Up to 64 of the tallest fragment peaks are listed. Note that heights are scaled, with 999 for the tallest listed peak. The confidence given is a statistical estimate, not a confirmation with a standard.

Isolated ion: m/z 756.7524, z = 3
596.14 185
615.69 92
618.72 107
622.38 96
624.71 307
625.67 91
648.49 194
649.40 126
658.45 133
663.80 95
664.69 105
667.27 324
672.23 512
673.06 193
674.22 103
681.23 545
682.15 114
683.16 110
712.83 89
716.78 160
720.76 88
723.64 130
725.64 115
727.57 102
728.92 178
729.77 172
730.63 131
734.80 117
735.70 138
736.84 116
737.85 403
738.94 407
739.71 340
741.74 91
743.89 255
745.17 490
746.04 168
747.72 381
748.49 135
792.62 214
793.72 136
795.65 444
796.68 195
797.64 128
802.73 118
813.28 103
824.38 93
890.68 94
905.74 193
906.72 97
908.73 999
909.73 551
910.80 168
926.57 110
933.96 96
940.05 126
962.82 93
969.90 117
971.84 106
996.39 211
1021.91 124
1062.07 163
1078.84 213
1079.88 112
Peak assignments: y6 (648.49); y7 +F (795.65); y8 +L (908.73); y10 +GI (1078.84); y14^2+ (738.94); y16^2+ +GI (824.38); b8 (792.62); b9 +L (905.74); b10 +G (962.82); b12^2+ +NN (596.14); b13^2+ +G (624.71); b14^2+ +I (681.23); b15^2+ +L (737.85); b19^2+ (969.90); y8-H2O (890.68); b14-H2O^2+ (672.23); b8 M+1 (793.72); y7 M+1 (796.68); b9 M+1 (906.72); y8 M+1 (909.73); y10 M+1 (1079.88)
Assignment: IHGQSVGILGNNGILFTESALK
Probability correct: 99%
Other possibilities: none close
PTMs: none; Formula: C101H166N28O31; Precursor mass error: +3.5 ppm; Intensity explained: 48%; Bonds covered: 10 of 21; Measured neutral mass: 2267.235 Da

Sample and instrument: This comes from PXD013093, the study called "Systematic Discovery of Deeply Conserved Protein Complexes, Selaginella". organism=Selaginella moellendorffii. Conditions of this sample: run type: fraction series; material: green tissue; extract: native protein extract, size exclusion chromatography; fraction: SEC fraction 12. The proteins were cleaved with trypsin. Instrument used: Orbitrap Fusion Lumos. MS2 resolution: low (0.5 m/z tolerance).